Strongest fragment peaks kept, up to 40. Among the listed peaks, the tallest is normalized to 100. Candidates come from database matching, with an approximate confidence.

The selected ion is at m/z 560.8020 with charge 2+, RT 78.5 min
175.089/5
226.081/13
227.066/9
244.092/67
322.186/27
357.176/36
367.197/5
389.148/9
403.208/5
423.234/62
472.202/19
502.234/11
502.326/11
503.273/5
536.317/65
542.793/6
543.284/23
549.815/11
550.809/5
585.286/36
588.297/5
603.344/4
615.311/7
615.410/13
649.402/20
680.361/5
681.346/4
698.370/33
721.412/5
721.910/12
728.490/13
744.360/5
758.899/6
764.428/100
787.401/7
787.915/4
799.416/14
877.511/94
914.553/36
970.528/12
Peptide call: DQIDILTFR
Estimated probability: 99%
Competing matches: none close
Modified residues: none | Formula: C50H81N13O16 | Calculated mass: 1119.5924 Da | Precursor mass error: -2.7 ppm | Intensity explained: 73% | Termini: one end was not made by the enzyme
Matched peaks: y2+ at 322.186 | y3+ at 423.234 | y4+ at 536.317 | y5+ at 649.402 | y6+ at 764.428 | y7+ at 877.511 | b2+ at 244.092 | b3+ at 357.176 | b4+ at 472.202 | b5+ at 585.286 | b6+ at 698.370 | b7+ at 799.416 | b2-H2O+ at 226.081 | b2-NH3+ at 227.066 | b6-H2O+ at 680.361 | b6-NH3+ at 681.346

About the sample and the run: Digestion: trypsin. How were the spectra acquired? On LTQ Orbitrap Velos, using CID.